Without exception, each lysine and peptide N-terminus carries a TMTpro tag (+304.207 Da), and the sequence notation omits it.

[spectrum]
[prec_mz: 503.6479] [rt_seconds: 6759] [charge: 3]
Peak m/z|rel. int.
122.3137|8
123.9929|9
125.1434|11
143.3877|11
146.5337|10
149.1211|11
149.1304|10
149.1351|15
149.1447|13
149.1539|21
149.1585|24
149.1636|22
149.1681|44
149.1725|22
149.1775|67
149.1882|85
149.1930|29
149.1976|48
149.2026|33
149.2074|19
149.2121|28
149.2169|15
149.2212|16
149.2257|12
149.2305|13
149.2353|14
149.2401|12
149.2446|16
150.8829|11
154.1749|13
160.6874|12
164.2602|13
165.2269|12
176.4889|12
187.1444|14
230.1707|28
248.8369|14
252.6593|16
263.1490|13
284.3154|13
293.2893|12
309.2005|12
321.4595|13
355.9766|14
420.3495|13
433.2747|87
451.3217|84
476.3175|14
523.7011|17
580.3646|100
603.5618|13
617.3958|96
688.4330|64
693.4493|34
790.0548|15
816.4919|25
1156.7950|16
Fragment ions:
- b1, 433.27
- y1, 451.32
- a2, 476.32
- y2, 580.36
- b3, 617.40
- b4, 688.43
- y3, 693.45
- b5, 816.49
Hits:
  QALAQLEK, probability 0.99
Calculated monoisotopic mass: 1507.9219 Da
Mass error: -0.0 ppm
Share of listed intensity explained: 35%
Cleavages seen: 6 of 7
Neutral mass: 1507.922 Da
Order taken from the database: A2-L3

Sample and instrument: Species: Mus musculus. Protease used: trypsin. Instrument: Orbitrap Fusion.